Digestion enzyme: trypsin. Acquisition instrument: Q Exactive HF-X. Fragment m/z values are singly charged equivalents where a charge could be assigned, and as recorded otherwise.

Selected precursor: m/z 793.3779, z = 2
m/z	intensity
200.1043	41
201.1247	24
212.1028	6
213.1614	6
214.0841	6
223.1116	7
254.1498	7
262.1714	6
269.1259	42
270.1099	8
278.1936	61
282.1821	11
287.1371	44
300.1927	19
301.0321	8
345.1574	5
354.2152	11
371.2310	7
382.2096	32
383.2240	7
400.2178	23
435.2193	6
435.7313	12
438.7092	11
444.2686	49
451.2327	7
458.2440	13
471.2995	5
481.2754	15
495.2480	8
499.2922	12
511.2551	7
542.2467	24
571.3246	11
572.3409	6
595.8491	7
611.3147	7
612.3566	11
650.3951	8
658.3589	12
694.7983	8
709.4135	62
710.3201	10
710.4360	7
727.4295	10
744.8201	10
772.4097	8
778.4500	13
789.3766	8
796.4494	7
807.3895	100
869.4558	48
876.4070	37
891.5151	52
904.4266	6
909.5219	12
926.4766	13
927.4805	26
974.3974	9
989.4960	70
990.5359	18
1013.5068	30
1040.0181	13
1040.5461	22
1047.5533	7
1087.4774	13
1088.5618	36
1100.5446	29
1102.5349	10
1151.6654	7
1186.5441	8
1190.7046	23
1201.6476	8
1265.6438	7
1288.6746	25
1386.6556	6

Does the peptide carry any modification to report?
Yes, record phosphorylation on S7, phosphorylation on S12 and a heavy SILAC label on R14.

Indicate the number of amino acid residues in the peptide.
The peptide has 14 residues.

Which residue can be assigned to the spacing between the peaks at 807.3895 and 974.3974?
gap=167.0079; residue=serine (S) with phosphorylation; residue mass=166.9984

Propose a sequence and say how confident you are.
{"AQSLVIS(+79.97)PPAPS(+79.97)PR(+6.02)": "99%"}

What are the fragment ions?
200.1043: b2
201.1247: internal SL
213.1614: internal LV
269.1259: b3-18
270.1099: b3-17
278.1936: y2
282.1821: internal SLV-18
287.1371: b3
300.1927: internal SLV
382.2096: b4-18
400.2178: b4
438.7092: y8-98^2
444.2686: y4-98
481.2754: b5-18
495.2480: y9-98^2
499.2922: b5
542.2467: y4
612.3566: y6-98
709.4135: y7-98
778.4500: b8-98
789.3766: y7-18
807.3895: y7
876.4070: y8-98
974.3974: y8
989.4960: y9-98
1087.4774: y9
1088.5618: y10-98
1186.5441: y10
1201.6476: y11-98
1288.6746: y12-98
1386.6556: y12